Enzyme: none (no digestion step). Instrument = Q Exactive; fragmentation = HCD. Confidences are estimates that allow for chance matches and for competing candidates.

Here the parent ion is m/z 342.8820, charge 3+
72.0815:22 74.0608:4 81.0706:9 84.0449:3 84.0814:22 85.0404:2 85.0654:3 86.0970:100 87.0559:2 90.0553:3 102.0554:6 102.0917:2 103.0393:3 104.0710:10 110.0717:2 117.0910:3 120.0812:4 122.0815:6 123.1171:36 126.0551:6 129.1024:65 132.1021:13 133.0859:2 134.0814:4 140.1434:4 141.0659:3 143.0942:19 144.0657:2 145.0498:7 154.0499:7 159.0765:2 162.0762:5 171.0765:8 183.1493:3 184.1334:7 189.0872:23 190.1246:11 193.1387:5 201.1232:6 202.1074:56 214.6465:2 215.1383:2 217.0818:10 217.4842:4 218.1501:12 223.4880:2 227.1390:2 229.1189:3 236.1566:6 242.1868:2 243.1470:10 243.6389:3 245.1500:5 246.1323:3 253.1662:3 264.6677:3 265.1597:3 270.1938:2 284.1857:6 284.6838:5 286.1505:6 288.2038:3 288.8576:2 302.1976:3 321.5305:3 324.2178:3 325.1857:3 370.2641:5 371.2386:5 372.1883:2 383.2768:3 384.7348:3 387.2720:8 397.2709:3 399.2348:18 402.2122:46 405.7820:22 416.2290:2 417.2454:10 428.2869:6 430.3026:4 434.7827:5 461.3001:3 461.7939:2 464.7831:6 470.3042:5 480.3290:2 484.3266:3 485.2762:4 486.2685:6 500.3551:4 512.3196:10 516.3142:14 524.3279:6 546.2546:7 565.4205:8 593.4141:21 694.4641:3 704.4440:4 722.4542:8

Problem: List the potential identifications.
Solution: SEIRLPLKA
Match probability: 0.99

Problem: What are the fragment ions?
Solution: 84.04 -> imm(E-H2O), 84.08 -> imm(K-NH3), 86.10 -> imm(L/I), 90.06 -> y(1), 102.06 -> imm(E), 189.09 -> a(2), 201.12 -> y(2)-NH3, 214.65 -> y(4)++, 217.08 -> b(2), 218.15 -> y(2), 243.64 -> b(4)++, 383.28 -> internal-IRL, 397.27 -> y(7)-NH3++, 399.23 -> internal-EIR, 405.78 -> y(7)++, 428.29 -> y(4), 461.30 -> y(8)-H2O++, 461.79 -> y(8)-NH3++, 470.30 -> y(8)++, 480.33 -> internal-IRLP, 486.27 -> b(4), 512.32 -> internal-EIRL

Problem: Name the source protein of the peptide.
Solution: Anillin (ANLN, Q9NQW6), residues 807 to 815.

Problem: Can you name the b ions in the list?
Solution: b2 and b4.

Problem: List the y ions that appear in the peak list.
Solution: y1, y2, y4, y7 and y8.